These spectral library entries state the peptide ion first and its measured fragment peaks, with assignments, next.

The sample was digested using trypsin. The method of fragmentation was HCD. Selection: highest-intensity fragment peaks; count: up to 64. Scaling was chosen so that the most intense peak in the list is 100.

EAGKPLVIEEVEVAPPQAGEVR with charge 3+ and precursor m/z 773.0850
[159.091,7] [169.097,8] [AP internal] [169.133,5] [173.092,5] [a2] [175.119,30] [y1] [181.097,6] [183.076,6] [b2-H2O] [183.113,13]
[183.149,14] [PL-CO internal] [185.165,7] [186.124,19] [GK internal] [198.123,5] [PQ-CO internal] [200.139,8] [201.087,5] [b2] [201.123,21] [EV-CO internal] [211.108,7] [EV-H2O internal]
[211.144,15] [PL internal] [212.103,7] [214.119,5] [215.140,11] [IE-CO internal] [226.119,14] [PQ internal] [229.118,19] [EV internal] [233.129,7] [b5-H2O^2] [241.082,9] [EE-H2O internal]
[243.132,15] [IE internal] [259.092,12] [EE internal] [274.187,23] [y2] [288.203,8] [296.125,6] [300.156,6] [EVA internal] [310.213,16] [PLV internal] [323.172,8] [PPQ internal]
[340.152,5] [EEV-H2O internal] [358.162,6] [EEV internal] [368.194,6] [b4-H2O] [372.177,9] [IEE internal] [378.704,15] [y7^2] [394.210,5] [APPQ internal] [423.297,6] [PLVI internal] [427.230,30] [y8^2]
[460.259,9] [531.292,9] [y5] [533.792,5] [b10^2] [552.343,6] [PLVIE internal] [578.332,6] [b6-H2O] [580.275,9] [PPQAGE internal] [659.347,6] [y6] [677.401,18] [b7-H2O]
[681.381,6] [PLVIEE internal] [695.408,8] [b7] [746.372,8] [y14-H2O^2] [756.400,24] [y7] [790.483,8] [b8-H2O] [808.495,6] [b8] [836.430,17] [y8-NH3] [853.453,100] [y8]
[924.487,23] [y9] [937.539,8] [b9] [1023.551,10] [y10] [1024.567,6] [1048.570,6] [b10-H2O] [1066.581,16] [b10] [1152.597,9] [y11] [1294.686,6] [b12]
Chance of being right: 99%